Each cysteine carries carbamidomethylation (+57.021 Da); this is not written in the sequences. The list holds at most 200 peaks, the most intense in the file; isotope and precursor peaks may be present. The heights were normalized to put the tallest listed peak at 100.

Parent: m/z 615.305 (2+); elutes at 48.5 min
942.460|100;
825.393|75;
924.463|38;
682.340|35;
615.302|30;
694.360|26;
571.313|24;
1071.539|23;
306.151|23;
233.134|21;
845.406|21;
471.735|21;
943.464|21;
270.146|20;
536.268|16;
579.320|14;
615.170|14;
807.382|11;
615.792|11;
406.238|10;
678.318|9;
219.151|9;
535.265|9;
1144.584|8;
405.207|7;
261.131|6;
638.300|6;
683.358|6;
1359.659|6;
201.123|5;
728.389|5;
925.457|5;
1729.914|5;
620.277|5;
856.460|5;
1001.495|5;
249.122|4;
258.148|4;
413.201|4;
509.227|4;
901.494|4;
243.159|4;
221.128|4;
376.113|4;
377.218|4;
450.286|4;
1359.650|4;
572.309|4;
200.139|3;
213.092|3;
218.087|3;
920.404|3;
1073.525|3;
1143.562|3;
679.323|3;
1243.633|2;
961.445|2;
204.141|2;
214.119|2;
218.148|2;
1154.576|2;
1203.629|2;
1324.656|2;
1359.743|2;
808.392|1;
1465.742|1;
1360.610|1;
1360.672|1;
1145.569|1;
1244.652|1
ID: SAFVMDEFKR, 99%
Chemical formula: C55H84N14O16S; Calculated monoisotopic mass: 1228.5910 Da; Explained intensity: 37%; Backbone bonds with an ion: 6 of 9; Neutral mass: 1228.595 Da; Order taken from the database: S1-A2, F8-R10
Assignments: y3 at 450.286, y4 at 579.320, y5 at 694.360, y6 at 825.393, y6^2+ at 413.201, y7 at 924.463, y8 at 1071.539, y8^2+ at 536.268, b3 at 306.151, b4 at 405.207, y6-H2O at 807.382, a4 at 377.218, precursor^2+ at 615.302, y6-H2O iso1 at 808.392

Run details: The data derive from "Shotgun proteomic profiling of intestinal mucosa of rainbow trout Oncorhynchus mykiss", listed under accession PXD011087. This sample is of Oncorhynchus mykiss origin. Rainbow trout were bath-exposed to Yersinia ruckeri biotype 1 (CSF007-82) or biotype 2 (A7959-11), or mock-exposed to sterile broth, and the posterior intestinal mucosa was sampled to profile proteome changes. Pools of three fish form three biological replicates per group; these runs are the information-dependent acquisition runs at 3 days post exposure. The sample: material: posterior intestinal mucosa; treatment: Yersinia ruckeri biotype 1 (CSF007-82) bath exposure; time: 3 days post exposure; extract: FASP tryptic digest. The peptides result from digestion with trypsin. The measurements were made on TripleTOF 5600.